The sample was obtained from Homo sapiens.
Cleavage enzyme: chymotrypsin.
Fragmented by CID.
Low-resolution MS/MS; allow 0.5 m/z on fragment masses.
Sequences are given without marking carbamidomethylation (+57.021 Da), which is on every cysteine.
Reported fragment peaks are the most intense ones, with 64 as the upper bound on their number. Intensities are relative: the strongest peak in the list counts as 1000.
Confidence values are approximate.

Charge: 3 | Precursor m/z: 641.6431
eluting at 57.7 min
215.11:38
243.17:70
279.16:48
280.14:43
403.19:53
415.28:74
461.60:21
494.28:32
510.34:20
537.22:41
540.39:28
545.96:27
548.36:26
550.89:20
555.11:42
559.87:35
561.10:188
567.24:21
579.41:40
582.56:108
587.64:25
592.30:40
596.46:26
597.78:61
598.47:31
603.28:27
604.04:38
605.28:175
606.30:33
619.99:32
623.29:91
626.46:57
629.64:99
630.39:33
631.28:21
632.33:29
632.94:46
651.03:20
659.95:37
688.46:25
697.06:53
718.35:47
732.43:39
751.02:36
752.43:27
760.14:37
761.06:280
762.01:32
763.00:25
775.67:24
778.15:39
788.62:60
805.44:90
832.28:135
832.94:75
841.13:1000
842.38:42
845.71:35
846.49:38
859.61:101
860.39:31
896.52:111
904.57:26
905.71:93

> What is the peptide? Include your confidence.
- LECGANDMKVSLGKCQL: very strong

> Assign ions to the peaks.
{"y4": 548.36, "y5": 605.28, "y6": 718.35, "y7": 805.44, "y8": 904.57, "y10(2+)": 582.56, "y14(2+)": 761.06, "y15(2+)": 841.13, "y15(3+)": 561.10, "y16(2+)": 905.71, "a2": 215.11, "b16(2+) or y16-H2O(2+)": 896.52, "y5 M+1": 606.30}

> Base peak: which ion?
The annotation at m/z 841.13 is y15(2+), which stands for the last 15 residues (CGANDMKVSLGKCQL), charge 2+.

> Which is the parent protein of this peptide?
Uromodulin (UMOD, P07911), residues 333 to 349.

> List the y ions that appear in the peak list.
y4, y5, y6, y7, y8, y10, y14, y15 and y16.